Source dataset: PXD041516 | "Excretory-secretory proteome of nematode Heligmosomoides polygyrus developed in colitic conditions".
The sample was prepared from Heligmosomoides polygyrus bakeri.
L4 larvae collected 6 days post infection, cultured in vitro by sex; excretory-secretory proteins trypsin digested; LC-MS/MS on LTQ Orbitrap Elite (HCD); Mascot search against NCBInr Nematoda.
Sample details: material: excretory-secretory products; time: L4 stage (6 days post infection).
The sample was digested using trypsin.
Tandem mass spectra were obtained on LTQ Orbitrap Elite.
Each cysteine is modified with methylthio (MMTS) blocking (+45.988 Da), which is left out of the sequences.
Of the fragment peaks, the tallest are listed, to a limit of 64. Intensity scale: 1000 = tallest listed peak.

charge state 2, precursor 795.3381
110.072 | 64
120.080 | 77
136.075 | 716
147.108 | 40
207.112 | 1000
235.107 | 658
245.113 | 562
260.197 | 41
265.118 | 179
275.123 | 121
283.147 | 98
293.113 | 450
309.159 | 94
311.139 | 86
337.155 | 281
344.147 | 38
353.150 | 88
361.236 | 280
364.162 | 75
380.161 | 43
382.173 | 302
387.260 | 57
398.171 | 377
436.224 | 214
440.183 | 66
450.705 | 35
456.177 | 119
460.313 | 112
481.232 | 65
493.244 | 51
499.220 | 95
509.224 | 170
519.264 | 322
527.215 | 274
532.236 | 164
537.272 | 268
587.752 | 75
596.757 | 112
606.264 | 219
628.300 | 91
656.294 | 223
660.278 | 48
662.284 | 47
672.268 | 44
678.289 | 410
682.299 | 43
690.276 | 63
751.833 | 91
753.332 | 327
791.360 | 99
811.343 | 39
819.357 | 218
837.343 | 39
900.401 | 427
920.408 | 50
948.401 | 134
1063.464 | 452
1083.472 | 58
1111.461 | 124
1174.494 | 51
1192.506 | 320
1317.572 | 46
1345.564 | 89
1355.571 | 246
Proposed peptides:
1. SFYEYFFSHHPE (0.99)
Mods: none; Precursor mass error: -0.4 ppm; Bonds covered: 8 of 11; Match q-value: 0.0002; Protein match: Myoglobin-1 (myb-1, G3C8V8); Species: Heligmosomoides polygyrus; Specificity: one end was not made by the enzyme
Annotated peaks:
mz,ion
245.113,y2
382.173,y3
606.264,y5
753.332,y6
900.401,y7
450.705,y7²⁺
1063.464,y8
532.236,y8²⁺
1192.506,y9
596.757,y9²⁺
1355.571,y10
678.289,y10²⁺
235.107,b2
398.171,b3
527.215,b4
690.276,b5
837.343,b6
1345.564,b10
364.162,y3-H2O
1174.494,y9-H2O
587.752,y9-H2O²⁺
380.161,b3-H2O
672.268,b5-H2O
207.112,a2
499.220,a4
662.284,a5
1317.572,a10
265.118,internal-YE-CO
275.123,internal-HH
293.113,internal-YE
311.139,internal-FY
440.183,internal-FYE
456.177,internal-YEY
509.224,internal-FSHH
110.072,Imm-H
120.080,Imm-F
136.075,Imm-Y